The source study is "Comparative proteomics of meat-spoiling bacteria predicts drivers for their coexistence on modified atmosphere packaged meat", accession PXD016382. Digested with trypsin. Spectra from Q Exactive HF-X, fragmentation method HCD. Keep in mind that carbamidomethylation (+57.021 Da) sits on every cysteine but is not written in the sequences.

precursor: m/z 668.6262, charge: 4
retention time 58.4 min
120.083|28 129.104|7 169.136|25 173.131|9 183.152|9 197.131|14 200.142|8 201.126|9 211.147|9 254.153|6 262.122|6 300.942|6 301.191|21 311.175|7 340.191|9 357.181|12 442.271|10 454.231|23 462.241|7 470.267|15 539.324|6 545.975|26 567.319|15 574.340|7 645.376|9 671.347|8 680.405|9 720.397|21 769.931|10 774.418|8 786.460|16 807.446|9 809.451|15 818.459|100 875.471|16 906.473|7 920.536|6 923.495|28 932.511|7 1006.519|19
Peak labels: 301.191 = y3 | 818.459 = y7 | 720.397 = y13++ | 769.931 = y14++ | 545.975 = y15+++ | 357.181 = b4 | 470.267 = b5 | 567.319 = b6 | 680.405 = b7 | 809.451 = b8 | 923.495 = b9 | 129.104 = y1-H2O | 906.473 = b9-NH3 | 442.271 = a5 | 539.324 = a6 | 169.136 = internal PV-CO | 173.131 = internal TV-CO | 183.152 = internal LP-CO | 197.131 = internal PV | 201.126 = internal TV | 211.147 = internal LP | 254.153 = internal PVG | 340.191 = internal PLE
Candidate sequences:
1. IGN(deam)ALPLENIPVGTVIHNIEM(ox)KPGK (confidence 0.50)
2. IGN(deam)ALPLENIPVGTVIH(ox)NIEMKPGK (confidence 0.35)
Observed mass: 2670.476 Da